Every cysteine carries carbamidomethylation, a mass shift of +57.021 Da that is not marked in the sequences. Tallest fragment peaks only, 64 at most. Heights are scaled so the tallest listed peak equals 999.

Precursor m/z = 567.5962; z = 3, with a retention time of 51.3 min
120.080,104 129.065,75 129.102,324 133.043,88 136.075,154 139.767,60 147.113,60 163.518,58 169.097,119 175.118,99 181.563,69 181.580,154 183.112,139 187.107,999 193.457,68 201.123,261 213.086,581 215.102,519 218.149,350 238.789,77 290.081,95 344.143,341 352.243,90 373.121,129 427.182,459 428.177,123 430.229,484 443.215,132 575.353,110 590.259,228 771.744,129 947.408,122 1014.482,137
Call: DVEVPDVDLECPDAK 99%
Error: +3.3 ppm | Intensity explained: 73% | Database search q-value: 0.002 | Protein match: AHNAK nucleoprotein (Ahnak, E9Q616) | Taxon: Mus musculus | Precursor neutral mass: 1699.767 Da | Order not shown by the fragments: D1-V2, P5-V7, D8-E10, P12-D13
Explained peaks:
m/z 129.102: y1-H2O
m/z 133.043: imm(C(cam))
m/z 147.113: y1
m/z 187.107: a2
m/z 201.123: y2-NH3
m/z 213.086: PD internal
m/z 215.102: b2
m/z 218.149: y2
m/z 290.081: EC internal
m/z 344.143: b3
m/z 427.182: PDVD internal
m/z 430.229: y4
m/z 443.215: b4
m/z 590.259: y5
m/z 947.408: y8

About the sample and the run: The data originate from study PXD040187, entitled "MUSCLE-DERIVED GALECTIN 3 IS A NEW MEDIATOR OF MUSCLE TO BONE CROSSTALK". Sample organism: Mus musculus. For digestion, trypsin was used. Instrument = Q Exactive.